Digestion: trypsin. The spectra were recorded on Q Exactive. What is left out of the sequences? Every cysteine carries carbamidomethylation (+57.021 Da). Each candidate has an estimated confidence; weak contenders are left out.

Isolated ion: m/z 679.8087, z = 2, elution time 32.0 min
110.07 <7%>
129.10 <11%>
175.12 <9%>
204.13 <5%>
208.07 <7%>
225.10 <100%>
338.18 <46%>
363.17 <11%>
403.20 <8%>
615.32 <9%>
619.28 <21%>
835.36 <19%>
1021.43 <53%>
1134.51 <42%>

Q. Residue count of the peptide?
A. Length: 11 residues.

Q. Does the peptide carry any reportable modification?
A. No modifications to list.

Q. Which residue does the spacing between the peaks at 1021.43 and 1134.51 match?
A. The gap comes to 113.08. The residue that fits is leucine or isoleucine (L/I), residue mass 113.08.

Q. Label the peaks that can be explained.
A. y1 +R = 175.12 | y3 +NN = 403.20 | y5 +TD = 619.28 | y8 +WTD = 1021.43 | y9 +I = 1134.51 | b2 +SH = 225.10 | b3 +I = 338.18 | Imm-H = 110.07

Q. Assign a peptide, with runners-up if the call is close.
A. SHIWTDTDNNR
Estimated confidence: 0.99

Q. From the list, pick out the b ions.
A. b2 and b3.

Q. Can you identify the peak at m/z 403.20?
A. Ion y3 is the peak at m/z 403.20: the last 3 residues (NNR), charge 1+.

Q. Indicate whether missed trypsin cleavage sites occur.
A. No missed sites.